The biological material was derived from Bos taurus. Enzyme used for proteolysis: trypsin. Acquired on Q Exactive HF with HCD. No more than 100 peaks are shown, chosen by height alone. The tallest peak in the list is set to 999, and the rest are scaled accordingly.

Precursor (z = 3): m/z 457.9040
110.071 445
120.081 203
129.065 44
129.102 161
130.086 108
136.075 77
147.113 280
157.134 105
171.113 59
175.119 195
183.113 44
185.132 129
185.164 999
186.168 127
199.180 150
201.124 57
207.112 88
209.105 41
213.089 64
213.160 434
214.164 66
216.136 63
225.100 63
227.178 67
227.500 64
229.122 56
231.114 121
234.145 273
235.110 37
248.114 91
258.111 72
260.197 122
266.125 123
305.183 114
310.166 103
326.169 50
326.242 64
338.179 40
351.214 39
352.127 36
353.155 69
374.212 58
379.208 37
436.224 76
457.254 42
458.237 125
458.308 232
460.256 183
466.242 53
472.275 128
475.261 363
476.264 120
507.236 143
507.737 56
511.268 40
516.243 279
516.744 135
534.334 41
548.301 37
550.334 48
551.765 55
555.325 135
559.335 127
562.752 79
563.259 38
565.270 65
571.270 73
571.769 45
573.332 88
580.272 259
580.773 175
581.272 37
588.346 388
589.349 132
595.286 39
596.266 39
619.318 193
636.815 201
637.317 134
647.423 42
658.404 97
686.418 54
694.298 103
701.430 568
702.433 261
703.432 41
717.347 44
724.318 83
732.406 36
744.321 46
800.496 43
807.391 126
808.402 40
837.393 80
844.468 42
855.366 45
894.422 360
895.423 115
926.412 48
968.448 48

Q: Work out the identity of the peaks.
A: 147.113: y1 +K; 234.145: y2 +S; 305.183: y3 +A; 436.224: y4 +M; 565.270: y5 +E; 694.298: y6 +E; 807.391: y7 +L; 894.422: y8 +S; 516.243: y9^2 +H; 551.765: y10^2 +A; 580.272: y11^2 +G; 636.815: y12^2 +L; 213.160: b2 +VL; 129.102: y1-18; 130.086: y1-17; 216.136: y2-18; 507.236: y9-18^2; 571.270: y11-18^2; 185.164: a2; 129.065: GA internal; 171.113: LG internal; 183.113: SL-18 internal; 201.124: SL internal; 209.105: AH internal; 225.100: HS internal; 266.125: GAH internal; 338.179: HSL internal; 353.155: GAHS internal; 379.208: LGAH internal; 110.071: immonium H; 186.168: a2 M+1; 214.164: b2 M+1; 507.737: y9-18^2 M+1; 516.744: y9^2 M+1; 571.769: y11-18^2 M+1; 580.773: y11^2 M+1; 581.272: y11^2 M+2; 637.317: y12^2 M+1; 895.423: y8 M+1

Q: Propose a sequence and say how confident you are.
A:
1. VLGAHSLEEMASK, secure, 99%
Further peaks fit a co-eluting peptide: LVIITAGAR, charge 2, m/z 457.29; its peaks: 175.119: y1; 326.242: b3; 374.212: y4; 475.261: y5; 588.346: y6; 701.430: y7; 800.496: y8